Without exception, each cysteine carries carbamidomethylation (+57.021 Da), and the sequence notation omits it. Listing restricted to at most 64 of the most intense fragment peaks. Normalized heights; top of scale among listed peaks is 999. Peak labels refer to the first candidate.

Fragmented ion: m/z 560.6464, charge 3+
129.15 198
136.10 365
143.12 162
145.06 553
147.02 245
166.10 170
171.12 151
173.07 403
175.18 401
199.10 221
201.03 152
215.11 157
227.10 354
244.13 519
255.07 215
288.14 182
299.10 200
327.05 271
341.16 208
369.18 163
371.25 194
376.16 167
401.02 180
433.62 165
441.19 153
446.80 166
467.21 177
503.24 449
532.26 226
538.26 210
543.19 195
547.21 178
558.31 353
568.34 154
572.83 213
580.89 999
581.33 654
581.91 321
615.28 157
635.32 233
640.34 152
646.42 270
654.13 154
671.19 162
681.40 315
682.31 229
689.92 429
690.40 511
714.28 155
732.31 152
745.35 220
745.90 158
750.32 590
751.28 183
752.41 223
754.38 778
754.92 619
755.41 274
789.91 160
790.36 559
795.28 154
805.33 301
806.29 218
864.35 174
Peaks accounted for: y1 (175.18), y6 (681.40), y9(2+) (532.26), y10(2+) (580.89), y11(2+) (646.42), y12(2+) (690.40), y13(2+) (754.38), y14(2+) (790.36), b2 (173.07), b4-H2O (371.25), a2 (145.06)
Top candidate: TAESMPILRPPNVVR
Assignment confidence: 99%
Modified residues: none
Molecular formula: C73H126N22O21S
Calculated monoisotopic mass: 1678.9189 Da
Intensity explained: 29%
Cleavages seen: 8 of 14
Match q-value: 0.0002
Protein: DUF3148 domain-containing protein (Tery_2896, Q110L0)
Residues: 22-36
Species: Trichodesmium erythraeum
Stretches of unproven order: I7-R9, P10-V14

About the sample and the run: The sample is from Trichodesmium erythraeum IMS101. Experimental condition: strain: IMS101. Enzymatic digestion was performed using trypsin. Mass spectrometer: Orbitrap Fusion. Expect fragment mass errors of up to 0.5 m/z.